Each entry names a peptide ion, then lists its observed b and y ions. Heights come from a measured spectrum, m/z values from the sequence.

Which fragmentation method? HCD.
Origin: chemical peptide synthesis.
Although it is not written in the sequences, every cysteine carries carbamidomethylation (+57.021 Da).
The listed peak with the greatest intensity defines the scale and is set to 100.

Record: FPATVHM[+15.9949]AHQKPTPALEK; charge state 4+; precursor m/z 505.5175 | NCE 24
147.113, 5 = y1
245.128, 12 = b2
276.155, 1 = y2
279.168, 5 = y5^2+
316.166, 2 = b3
327.174, 3 = b6^2+
378.219, 9 = y7^2+
400.692, 2 = b7^2+
417.213, 1 = b4
422.213, 10 = b11^3+
442.266, 1 = y8^2+
456.243, 2 = y12^3+
488.247, 5 = b13^3+
501.929, 7 = y13^3+
504.740, 2 = b9^2+
534.952, 4 = y14^3+
544.277, 1 = b15^3+
557.329, 11 = y5
568.635, 14 = y15^3+
568.769, 2 = b10^2+
574.825, 2 = y10^2+
581.971, 3 = b16^3+
592.314, 77 = y16^3+
610.343, 3 = y11^2+
624.665, 100 = y17^3+
632.816, 4 = b11^2+
683.861, 4 = y12^2+
752.390, 4 = y13^2+
755.430, 14 = y7
801.925, 1 = y14^2+
852.448, 2 = y15^2+

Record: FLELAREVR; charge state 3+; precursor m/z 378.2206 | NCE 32
175.119, 29 = y1
261.160, 4 = b2
274.187, 49 = y2
280.169, 2 = y4^2+
315.688, 6 = y5^2+
372.230, 38 = y6^2+
403.230, 9 = y3
436.751, 100 = y7^2+
493.293, 88 = y8^2+

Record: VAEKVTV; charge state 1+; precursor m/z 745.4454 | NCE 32
171.113, 22 = b2
219.134, 2 = y2
300.155, 23 = b3
428.250, 40 = b4
446.297, 14 = y4
527.319, 100 = b5
575.340, 7 = y5
628.366, 24 = b6
646.377, 6 = y6

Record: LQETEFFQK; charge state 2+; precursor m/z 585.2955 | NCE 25
147.113, 5 = y1
242.150, 50 = b2
275.171, 5 = y2
371.193, 9 = b3
400.203, 1 = y6^2+
422.240, 7 = y3
472.240, 1 = b4
528.753, 13 = y8^2+
569.308, 10 = y4
601.283, 1 = b5
698.351, 8 = y5
748.351, 1 = b6
799.398, 25 = y6
928.441, 100 = y7
1056.500, 6 = y8

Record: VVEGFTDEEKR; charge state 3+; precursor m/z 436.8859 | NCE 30
175.119, 26 = y1
199.144, 37 = b2
281.153, 2 = y4^2+
303.214, 40 = y2
328.187, 1 = b3
338.667, 8 = y5^2+
389.190, 42 = y6^2+
432.257, 18 = y3
462.725, 26 = y7^2+
491.235, 55 = y8^2+
555.757, 46 = y9^2+
561.299, 42 = y4
605.291, 19 = y10^2+
676.326, 71 = y5
777.374, 100 = y6
924.442, 14 = y7
981.464, 38 = y8
1110.506, 5 = y9

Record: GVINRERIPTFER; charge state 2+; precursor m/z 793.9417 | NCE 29
175.119, 36 = y1
304.162, 1 = y2
540.325, 5 = b5
602.333, 5 = y9^2+
642.365, 3 = b11^2+
649.330, 6 = y5
659.355, 1 = y10^2+
669.368, 5 = b6
706.886, 32 = b12^2+
715.897, 100 = y11^2+
762.414, 6 = y6
825.469, 2 = b7
918.516, 3 = y7
938.553, 2 = b8
1047.558, 2 = y8
1283.722, 3 = b11
1412.765, 16 = b12
1430.786, 2 = y11

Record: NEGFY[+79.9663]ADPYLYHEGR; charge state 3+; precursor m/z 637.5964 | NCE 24
175.119, 2 = y1
232.140, 3 = y2
244.093, 32 = b2
301.114, 8 = b3
331.156, 4 = y5^2+
361.183, 3 = y3
387.698, 5 = y6^2+
448.183, 3 = b4
498.242, 11 = y4
517.756, 60 = y8^2+
575.270, 9 = y9^2+
610.788, 22 = y10^2+
661.305, 20 = y5
691.212, 2 = b5
732.303, 41 = y11^2+
774.389, 10 = y6
805.837, 21 = y12^2+
834.348, 100 = y13^2+
877.276, 9 = b7
937.453, 2 = y7
1034.505, 19 = y8
1137.392, 3 = b9
1149.532, 2 = y9
1220.569, 2 = y10

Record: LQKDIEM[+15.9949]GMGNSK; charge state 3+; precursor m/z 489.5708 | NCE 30
147.113, 35 = y1
234.145, 19 = y2
242.150, 31 = b2
348.188, 7 = y3
364.203, 6 = b6^2+
370.245, 3 = b3
370.657, 12 = y7^2+
405.209, 60 = y4
437.721, 4 = b7^2+
466.231, 4 = b8^2+
485.272, 15 = b4
536.250, 23 = y5
593.271, 99 = y6
598.356, 8 = b5
613.281, 100 = y11^2+
660.800, 5 = b12^2+
677.310, 38 = y12^2+
727.398, 13 = b6
740.307, 30 = y7
869.349, 15 = y8
931.455, 3 = b8
982.433, 10 = y9
1097.460, 19 = y10

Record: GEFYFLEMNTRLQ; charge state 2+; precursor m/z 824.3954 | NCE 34
147.076, 12 = y1
187.071, 36 = b2
260.160, 9 = y2
334.140, 72 = b3
416.262, 12 = y3
497.203, 11 = b4
517.309, 15 = y4
576.298, 1 = y9^2+
631.352, 34 = y5
644.271, 4 = b5
757.356, 2 = b6
762.393, 71 = y6
886.398, 1 = b7
891.435, 97 = y7
1004.519, 100 = y8
1151.588, 90 = y9
1314.651, 25 = y10
1388.630, 5 = b11
1461.719, 5 = y11

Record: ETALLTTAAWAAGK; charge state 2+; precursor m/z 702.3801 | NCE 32
147.113, 5 = y1
204.134, 13 = y2
231.098, 10 = b2
275.171, 18 = y3
302.135, 42 = b3
346.208, 27 = y4
415.219, 19 = b4
528.303, 4 = b5
532.288, 22 = y5
603.325, 20 = y6
674.362, 22 = y7
775.410, 36 = y8
876.457, 100 = y9
989.541, 64 = y10
1102.625, 17 = y11
1173.663, 11 = y12